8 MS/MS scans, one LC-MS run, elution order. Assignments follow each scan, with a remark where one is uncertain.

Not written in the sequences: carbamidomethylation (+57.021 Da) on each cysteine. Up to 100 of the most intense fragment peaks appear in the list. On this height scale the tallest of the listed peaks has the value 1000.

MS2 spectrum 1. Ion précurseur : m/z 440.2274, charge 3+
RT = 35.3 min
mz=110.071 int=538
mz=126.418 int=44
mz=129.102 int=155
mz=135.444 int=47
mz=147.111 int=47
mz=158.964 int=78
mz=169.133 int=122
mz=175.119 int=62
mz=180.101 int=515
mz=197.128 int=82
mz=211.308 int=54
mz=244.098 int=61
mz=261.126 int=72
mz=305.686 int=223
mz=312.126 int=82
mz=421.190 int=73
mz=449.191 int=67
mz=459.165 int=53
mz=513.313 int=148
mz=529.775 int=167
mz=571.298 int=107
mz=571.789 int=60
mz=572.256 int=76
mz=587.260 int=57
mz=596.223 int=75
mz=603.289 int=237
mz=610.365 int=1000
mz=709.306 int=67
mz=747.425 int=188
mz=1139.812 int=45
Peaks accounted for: 513.313 (y_5) | 610.365 (y_6 +P) | 305.686 (y_6++) | 747.425 (y_7 +H) | 529.775 (y_10++ +SSH) | 603.289 (y_11++ +M[Oxidation]) | 261.126 (b_2 +LM[Oxidation]) | 709.306 (b_6) | 571.298 (y_11-CH4SO++) | 197.128 (b_2-CH4SO) | 449.191 (internal SSHH) | 459.165 (internal M[Oxidation]SSH) | 110.071 (imm. H)
Ranking:
1. LM[Oxidation]SSHHPGIRPA (0.45)
2. LM[Oxidation]SSHHPGLRPA (0.45)
These differ only by I and L, which have the same mass.

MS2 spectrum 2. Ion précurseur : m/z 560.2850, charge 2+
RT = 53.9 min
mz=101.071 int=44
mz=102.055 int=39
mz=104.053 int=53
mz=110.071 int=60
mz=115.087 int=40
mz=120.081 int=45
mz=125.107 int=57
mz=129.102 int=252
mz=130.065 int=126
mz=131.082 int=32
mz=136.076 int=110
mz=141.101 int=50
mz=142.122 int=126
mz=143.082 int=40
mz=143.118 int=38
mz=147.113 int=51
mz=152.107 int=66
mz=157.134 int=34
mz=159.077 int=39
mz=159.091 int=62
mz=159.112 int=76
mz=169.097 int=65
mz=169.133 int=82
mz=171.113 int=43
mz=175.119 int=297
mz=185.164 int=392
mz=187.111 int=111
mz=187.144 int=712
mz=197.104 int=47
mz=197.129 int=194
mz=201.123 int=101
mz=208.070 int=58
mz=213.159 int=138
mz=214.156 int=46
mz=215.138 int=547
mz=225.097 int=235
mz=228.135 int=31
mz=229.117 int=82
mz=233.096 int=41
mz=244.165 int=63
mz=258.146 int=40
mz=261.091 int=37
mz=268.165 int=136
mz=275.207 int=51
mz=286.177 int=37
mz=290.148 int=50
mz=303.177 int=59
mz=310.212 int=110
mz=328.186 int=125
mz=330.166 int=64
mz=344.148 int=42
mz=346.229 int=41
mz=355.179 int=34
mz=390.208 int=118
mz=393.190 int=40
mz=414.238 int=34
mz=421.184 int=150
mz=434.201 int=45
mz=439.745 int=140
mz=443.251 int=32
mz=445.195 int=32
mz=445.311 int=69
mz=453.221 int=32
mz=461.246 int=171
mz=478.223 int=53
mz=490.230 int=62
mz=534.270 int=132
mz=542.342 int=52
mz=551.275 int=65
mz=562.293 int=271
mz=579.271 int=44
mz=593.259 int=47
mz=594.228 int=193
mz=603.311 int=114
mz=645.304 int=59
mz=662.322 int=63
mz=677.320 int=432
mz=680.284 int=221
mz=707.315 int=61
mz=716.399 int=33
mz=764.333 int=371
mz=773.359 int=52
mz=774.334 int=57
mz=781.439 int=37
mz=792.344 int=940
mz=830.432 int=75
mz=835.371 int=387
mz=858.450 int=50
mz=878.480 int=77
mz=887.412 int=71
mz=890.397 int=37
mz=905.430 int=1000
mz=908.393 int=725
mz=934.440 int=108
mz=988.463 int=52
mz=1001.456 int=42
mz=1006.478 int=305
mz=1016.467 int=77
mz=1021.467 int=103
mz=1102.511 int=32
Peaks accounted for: 175.119 (y_1 +R) | 303.177 (y_3 +GA) | 390.208 (y_4 +S) | 461.246 (y_5 +A) | 562.293 (y_6 +T) | 677.320 (y_7 +D) | 792.344 (y_8 +D) | 905.430 (y_9 +L) | 453.221 (y_9++) | 1006.478 (y_10 +T) | 215.138 (b_2 +LT) | 443.251 (b_4 +LD) | 774.334 (y_8-H2O) | 887.412 (y_9-H2O) | 988.463 (y_10-H2O) | 197.129 (b_2-H2O) | 310.212 (b_3-H2O) | 187.144 (a_2) | 551.275 (parent-H2O++) | 131.082 (internal AS-CO) | 159.077 (internal AS) | 201.123 (internal LD-CO) | 229.117 (internal LD) | 330.166 (internal TLD) | 445.195 (internal TLDD)
Ranking:
1. LTLDDTASGAR (0.99)

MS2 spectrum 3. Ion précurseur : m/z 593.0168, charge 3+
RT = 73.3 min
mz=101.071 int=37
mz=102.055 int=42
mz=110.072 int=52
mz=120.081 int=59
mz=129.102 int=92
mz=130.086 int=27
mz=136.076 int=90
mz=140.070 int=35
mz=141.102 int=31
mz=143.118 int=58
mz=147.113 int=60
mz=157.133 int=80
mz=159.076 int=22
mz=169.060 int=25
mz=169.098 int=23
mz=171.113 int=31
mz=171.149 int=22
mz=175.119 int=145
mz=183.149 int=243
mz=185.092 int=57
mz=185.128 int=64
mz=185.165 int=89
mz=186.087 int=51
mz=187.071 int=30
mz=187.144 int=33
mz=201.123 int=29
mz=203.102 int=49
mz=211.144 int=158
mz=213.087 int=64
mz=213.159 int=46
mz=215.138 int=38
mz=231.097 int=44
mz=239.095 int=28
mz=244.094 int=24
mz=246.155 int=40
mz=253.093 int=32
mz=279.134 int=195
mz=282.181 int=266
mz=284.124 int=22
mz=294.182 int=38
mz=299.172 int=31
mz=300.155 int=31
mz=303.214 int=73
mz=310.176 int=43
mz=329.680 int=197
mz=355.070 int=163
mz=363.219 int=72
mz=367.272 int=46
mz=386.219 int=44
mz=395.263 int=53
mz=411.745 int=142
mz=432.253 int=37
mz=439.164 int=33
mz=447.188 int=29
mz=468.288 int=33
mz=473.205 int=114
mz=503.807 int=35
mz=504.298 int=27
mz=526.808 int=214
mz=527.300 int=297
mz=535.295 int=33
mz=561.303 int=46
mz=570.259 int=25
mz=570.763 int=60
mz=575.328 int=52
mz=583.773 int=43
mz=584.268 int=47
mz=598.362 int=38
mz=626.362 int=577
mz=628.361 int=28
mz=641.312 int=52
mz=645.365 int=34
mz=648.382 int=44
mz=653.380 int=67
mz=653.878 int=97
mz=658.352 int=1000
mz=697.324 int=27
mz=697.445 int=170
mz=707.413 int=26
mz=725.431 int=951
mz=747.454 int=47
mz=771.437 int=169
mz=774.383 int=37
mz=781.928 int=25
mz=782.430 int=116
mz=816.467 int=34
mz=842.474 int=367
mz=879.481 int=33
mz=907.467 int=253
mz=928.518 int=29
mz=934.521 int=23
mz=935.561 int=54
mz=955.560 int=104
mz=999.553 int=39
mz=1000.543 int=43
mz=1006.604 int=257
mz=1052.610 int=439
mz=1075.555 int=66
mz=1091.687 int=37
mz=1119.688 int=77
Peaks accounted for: 175.119 (y_1 +R) | 303.214 (y_2 +K) | 432.253 (y_3 +E) | 561.303 (y_4 +E) | 658.352 (y_5 +P) | 329.680 (y_5++) | 771.437 (y_6 +I) | 386.219 (y_6++) | 842.474 (y_7 +A) | 955.560 (y_8 +I) | 1052.610 (y_9 +P) | 526.808 (y_9++) | 626.362 (b_6) | 725.431 (b_7 +V) | 363.219 (b_7++) | 411.745 (b_8++ +P) | 935.561 (b_9 +I) | 468.288 (b_9++) | 1006.604 (b_10 +A) | 503.807 (b_10++) | 1119.688 (b_11 +I) | 707.413 (b_7-H2O) | 1091.687 (a_11) | 157.133 (internal LA-CO) | 159.076 (internal GE-CO) | 169.060 (internal GE-H2O) | 183.149 (internal PI-CO) | 185.128 (internal LA) | 187.071 (internal GE) | 211.144 (internal PI) | 282.181 (internal PIA) | 395.263 (internal PIAI) | 102.055 (imm. E)
Ranking:
1. RLAGEVVPIAIPEEKR (0.99)

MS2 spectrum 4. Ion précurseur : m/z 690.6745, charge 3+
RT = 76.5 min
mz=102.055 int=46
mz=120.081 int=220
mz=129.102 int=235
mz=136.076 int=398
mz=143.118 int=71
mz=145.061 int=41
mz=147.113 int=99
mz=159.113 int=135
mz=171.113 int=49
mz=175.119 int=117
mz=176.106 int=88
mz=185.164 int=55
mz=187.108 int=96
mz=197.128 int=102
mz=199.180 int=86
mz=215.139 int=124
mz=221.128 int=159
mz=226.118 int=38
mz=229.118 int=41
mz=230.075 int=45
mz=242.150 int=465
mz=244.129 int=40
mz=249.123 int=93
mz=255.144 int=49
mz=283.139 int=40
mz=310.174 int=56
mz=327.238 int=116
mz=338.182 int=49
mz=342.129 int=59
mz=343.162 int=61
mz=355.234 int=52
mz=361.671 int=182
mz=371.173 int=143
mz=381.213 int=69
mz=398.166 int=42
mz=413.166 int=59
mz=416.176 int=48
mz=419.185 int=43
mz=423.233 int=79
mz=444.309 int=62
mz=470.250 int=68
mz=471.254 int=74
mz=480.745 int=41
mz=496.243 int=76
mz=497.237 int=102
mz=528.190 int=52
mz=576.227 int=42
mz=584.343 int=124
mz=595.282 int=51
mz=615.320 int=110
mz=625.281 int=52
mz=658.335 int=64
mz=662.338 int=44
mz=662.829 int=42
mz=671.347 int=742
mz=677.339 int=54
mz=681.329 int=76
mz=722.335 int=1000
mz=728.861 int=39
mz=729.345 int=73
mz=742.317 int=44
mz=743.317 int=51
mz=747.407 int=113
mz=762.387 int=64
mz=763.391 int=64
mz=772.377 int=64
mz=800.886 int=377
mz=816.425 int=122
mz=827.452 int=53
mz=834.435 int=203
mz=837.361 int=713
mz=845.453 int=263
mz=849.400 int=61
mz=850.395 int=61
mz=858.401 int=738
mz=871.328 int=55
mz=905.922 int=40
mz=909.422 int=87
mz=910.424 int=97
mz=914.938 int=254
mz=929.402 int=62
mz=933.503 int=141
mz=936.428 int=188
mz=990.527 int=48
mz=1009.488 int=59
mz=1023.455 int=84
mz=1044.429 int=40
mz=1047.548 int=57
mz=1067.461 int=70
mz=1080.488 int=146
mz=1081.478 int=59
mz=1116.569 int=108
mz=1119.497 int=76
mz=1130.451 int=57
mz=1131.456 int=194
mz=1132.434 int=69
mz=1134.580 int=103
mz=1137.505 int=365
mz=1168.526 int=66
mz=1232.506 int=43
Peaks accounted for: 147.113 (y_1 +K) | 310.174 (y_2 +Y) | 381.213 (y_3 +A) | 496.243 (y_4 +D) | 625.281 (y_5 +E) | 722.335 (y_6 +P) | 361.671 (y_6++) | 837.361 (y_7 +D) | 419.185 (y_7++) | 936.428 (y_8 +V) | 1023.455 (y_9 +S) | 1080.488 (y_10 +G) | 1137.505 (y_11 +G) | 471.254 (b_4) | 584.343 (b_5 +I) | 747.407 (b_6 +Y) | 834.435 (b_7 +S) | 933.503 (b_8 +V) | 990.527 (b_9 +G) | 1047.548 (b_10 +G) | 1134.580 (b_11 +S) | 129.102 (y_1-H2O) | 1119.497 (y_11-H2O) | 816.425 (b_7-H2O) | 1116.569 (b_11-H2O) | 226.118 (internal SVG-H2O) | 244.129 (internal SVG) | 342.129 (internal DPE) | 343.162 (internal DNI) | 413.166 (internal PEDA) | 576.227 (internal PEDAY) | 102.055 (imm. E) | 136.076 (imm. Y)
Ranking:
1. LKDNIYSVGGSVDPEDAYK (0.99)
Apparently also in the isolation window: CPLVM[Oxidation]FPASGGAR/2 at m/z 689.83, with 175.119 (y_1) | 371.173 (b_3) | 615.320 (y_7) | 762.387 (y_8) | 909.422 (y_9)

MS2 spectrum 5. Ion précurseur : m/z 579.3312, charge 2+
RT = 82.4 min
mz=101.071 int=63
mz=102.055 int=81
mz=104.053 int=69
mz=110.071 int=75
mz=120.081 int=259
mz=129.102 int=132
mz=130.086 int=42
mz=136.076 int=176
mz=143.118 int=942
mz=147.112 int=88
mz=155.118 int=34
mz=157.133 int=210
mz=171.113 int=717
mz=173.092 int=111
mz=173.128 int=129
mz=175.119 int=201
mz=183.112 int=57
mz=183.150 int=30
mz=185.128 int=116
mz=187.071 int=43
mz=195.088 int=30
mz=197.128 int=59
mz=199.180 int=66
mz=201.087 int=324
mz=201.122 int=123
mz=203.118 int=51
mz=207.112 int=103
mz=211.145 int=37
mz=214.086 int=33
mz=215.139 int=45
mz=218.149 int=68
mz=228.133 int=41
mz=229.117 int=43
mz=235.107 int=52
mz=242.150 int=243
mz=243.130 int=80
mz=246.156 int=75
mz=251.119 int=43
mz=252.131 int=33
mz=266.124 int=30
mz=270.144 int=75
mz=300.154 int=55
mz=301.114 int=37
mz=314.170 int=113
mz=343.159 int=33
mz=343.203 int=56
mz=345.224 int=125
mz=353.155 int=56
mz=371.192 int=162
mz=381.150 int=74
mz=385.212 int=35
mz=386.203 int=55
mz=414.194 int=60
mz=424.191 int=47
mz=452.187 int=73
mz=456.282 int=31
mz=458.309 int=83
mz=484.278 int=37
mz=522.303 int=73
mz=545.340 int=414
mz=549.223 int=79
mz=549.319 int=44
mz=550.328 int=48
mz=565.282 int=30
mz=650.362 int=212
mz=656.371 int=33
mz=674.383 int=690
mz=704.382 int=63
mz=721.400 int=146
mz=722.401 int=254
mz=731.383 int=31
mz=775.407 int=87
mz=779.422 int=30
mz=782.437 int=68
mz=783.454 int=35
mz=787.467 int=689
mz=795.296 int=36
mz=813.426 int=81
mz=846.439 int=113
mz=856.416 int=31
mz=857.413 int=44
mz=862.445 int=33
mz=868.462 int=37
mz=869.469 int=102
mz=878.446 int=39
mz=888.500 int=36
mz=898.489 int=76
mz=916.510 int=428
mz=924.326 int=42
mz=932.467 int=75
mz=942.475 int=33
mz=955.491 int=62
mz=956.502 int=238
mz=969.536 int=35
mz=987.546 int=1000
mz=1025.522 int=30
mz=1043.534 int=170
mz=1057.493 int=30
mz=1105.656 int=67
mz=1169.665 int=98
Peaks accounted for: 175.119 (y_1 +R) | 246.156 (y_2 +A) | 345.224 (y_3 +V) | 458.309 (y_4 +I) | 545.340 (y_5 +S) | 674.383 (y_6 +E) | 787.467 (y_7 +L) | 916.510 (y_8 +E) | 987.546 (y_9 +A) | 171.113 (b_2 +AV) | 242.150 (b_3 +A) | 371.192 (b_4 +E) | 484.278 (b_5 +L) | 656.371 (y_6-H2O) | 969.536 (y_9-H2O) | 143.118 (a_2) | 456.282 (a_5) | 173.092 (internal AE-CO) | 173.128 (internal SI-CO) | 183.112 (internal SI-H2O) | 201.087 (internal AE) | 201.122 (internal SI) | 300.154 (internal VAE) | 314.170 (internal AEL) | 102.055 (imm. E)
Ranking:
1. AVAELESIVAR (0.99)
Apparently also in the isolation window: HGAPADMDEYQSFLR/3 at m/z 579.59, with 195.088 (b_2) | 266.124 (b_3) | 522.303 (y_4) | 650.362 (y_5) | 813.426 (y_6) | 1057.493 (y_8)

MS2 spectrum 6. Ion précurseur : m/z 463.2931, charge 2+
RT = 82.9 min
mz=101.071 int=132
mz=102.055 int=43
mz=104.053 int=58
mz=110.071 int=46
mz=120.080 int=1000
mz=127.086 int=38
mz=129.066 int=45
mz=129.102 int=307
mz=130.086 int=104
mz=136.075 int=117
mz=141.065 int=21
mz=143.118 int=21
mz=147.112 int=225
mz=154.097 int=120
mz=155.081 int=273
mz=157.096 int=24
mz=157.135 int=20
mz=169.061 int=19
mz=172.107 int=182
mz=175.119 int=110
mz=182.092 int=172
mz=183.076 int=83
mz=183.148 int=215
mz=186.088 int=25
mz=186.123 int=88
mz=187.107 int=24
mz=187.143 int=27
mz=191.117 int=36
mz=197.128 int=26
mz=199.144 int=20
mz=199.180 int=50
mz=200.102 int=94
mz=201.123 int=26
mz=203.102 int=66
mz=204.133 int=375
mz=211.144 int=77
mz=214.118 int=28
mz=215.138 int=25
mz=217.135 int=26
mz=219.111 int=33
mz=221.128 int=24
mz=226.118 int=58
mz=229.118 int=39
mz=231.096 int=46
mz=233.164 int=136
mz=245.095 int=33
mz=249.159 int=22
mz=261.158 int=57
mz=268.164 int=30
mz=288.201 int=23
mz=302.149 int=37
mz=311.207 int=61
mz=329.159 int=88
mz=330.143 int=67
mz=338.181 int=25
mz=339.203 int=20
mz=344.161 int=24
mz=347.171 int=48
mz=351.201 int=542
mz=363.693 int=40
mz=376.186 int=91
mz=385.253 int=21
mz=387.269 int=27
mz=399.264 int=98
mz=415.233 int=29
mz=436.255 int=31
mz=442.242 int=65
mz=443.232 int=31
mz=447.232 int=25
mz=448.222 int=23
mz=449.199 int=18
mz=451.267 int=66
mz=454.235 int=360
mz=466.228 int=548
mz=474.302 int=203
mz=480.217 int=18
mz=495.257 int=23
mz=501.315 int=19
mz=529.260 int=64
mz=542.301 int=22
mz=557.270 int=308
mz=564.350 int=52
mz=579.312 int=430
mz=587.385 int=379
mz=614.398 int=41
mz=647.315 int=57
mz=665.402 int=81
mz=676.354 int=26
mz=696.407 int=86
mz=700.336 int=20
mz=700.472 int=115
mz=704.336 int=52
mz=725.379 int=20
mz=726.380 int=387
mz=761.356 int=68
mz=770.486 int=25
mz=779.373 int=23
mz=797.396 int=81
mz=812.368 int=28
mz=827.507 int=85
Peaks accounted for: 175.119 (y_1 +R) | 288.201 (y_2 +L) | 387.269 (y_3 +V) | 474.302 (y_4 +S) | 587.385 (y_5 +L) | 700.472 (y_6 +I) | 399.264 (y_7++ +P) | 129.066 (b_2 +AG) | 226.118 (b_3 +P) | 339.203 (b_4 +I) | 101.071 (a_2) | 311.207 (a_4)
Ranking:
1. AGPILSVLR (0.90)
Apparently also in the isolation window: QAFLDFGK/2 at m/z 463.24, with 147.112 (y_1) | 200.102 (b_2) | 204.133 (y_2) | 347.171 (b_3) | 351.201 (y_3) | 466.228 (y_4) | 579.312 (y_5) | 726.380 (y_6) | 779.373 (b_7)

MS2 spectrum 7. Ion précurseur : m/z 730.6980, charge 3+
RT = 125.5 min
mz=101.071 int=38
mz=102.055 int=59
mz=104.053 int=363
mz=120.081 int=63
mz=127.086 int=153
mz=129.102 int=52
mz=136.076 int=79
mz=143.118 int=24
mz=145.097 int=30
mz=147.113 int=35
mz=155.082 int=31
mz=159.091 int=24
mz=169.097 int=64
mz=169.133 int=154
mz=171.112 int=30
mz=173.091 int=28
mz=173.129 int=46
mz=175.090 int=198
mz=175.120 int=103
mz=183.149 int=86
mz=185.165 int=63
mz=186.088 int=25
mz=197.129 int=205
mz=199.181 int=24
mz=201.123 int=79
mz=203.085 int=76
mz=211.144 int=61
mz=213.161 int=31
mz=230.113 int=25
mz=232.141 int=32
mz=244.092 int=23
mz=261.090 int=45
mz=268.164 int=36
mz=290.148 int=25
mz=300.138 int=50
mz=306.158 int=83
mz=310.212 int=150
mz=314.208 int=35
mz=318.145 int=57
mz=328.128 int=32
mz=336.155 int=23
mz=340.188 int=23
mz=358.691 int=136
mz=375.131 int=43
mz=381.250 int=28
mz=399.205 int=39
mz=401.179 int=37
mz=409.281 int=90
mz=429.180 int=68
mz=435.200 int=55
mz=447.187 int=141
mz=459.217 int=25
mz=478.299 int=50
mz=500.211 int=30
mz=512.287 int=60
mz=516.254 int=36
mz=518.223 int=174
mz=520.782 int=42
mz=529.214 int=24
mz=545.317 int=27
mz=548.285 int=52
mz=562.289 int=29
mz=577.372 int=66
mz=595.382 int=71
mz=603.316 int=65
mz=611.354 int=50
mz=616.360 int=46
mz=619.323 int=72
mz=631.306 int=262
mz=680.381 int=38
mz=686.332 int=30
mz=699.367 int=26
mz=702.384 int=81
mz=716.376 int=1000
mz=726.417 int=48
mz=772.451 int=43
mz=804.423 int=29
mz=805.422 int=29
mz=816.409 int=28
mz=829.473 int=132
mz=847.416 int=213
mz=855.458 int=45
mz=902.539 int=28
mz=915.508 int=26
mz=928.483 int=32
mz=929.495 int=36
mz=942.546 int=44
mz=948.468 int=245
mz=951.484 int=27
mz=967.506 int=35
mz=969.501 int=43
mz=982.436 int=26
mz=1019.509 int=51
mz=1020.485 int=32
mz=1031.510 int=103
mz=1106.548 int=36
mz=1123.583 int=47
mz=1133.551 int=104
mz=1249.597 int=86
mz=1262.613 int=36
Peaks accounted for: 175.120 (y_1 +R) | 306.158 (y_2 +M) | 435.200 (y_3 +E) | 548.285 (y_4 +L) | 619.323 (y_5 +A) | 716.376 (y_6 +P) | 358.691 (y_6++) | 847.416 (y_7 +M) | 948.468 (y_8 +T) | 1019.509 (y_9 +A) | 1133.551 (y_10 +N) | 203.085 (b_2 +AM) | 300.138 (b_3 +P) | 399.205 (b_4 +V) | 512.287 (b_5 +I) | 611.354 (b_6 +V) | 928.483 (b_9 +SVM) | 680.381 (b_7-H2O) | 175.090 (a_2) | 145.097 (internal AT-CO) | 155.082 (internal AT-H2O) | 169.097 (internal PA) | 169.133 (internal PV-CO) | 173.091 (internal AT) | 185.165 (internal VI-CO) | 186.088 (internal NA) | 197.129 (internal PV) | 213.161 (internal VI) | 244.092 (internal EN) | 261.090 (internal ME) | 310.212 (internal PVI) | 375.131 (internal MEN) | 409.281 (internal PVIV) | 595.382 (internal PVIVSV) | 102.055 (imm. E) | 104.053 (imm. M) | 929.495 (b_9 isotope)
Ranking:
1. AMPVIVSVMENATMPALEMR (0.99)

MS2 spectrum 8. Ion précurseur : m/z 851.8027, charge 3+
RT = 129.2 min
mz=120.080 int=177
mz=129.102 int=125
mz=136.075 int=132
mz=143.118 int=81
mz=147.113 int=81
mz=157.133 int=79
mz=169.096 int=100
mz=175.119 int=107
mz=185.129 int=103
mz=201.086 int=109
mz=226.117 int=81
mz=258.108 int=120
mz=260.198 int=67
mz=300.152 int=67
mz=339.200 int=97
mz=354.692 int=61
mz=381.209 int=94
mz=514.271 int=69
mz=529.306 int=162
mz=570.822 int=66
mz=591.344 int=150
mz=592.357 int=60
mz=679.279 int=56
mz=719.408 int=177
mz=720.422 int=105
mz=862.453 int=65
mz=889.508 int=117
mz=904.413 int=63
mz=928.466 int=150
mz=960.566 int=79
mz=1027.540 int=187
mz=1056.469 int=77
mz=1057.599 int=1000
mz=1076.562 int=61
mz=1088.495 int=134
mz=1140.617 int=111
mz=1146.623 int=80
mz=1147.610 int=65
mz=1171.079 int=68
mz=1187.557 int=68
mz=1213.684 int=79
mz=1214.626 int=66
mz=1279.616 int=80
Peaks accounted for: 147.113 (y_1 +K) | 381.209 (y_3 +YA) | 591.344 (y_5 +PI) | 719.408 (y_7 +GA) | 889.508 (y_9 +GL) | 960.566 (y_10 +A) | 1057.599 (y_11 +P) | 529.306 (y_11++) | 1213.684 (y_13 +GV) | 928.466 (b_10) | 1027.540 (b_11 +V) | 1140.617 (b_12 +I) | 129.102 (y_1-H2O) | 157.133 (internal IA-CO) | 169.096 (internal PA) | 185.129 (internal IA) | 201.086 (internal AE) | 226.117 (internal PAG) | 258.108 (internal AEG) | 339.200 (internal PAGL) | 136.075 (imm. Y)
Ranking:
1. NGSSIGAVIEVIAEGVPAGLGAPIYAK (0.90)

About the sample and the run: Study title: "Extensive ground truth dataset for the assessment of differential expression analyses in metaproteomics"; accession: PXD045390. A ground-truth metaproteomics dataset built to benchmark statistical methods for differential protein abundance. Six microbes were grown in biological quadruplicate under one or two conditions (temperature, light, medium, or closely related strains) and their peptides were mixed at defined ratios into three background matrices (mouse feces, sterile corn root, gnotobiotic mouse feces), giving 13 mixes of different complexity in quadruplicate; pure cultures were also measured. The protease here was trypsin. The measurements used Orbitrap Exploris 480 as the mass spectrometer and HCD for fragmentation.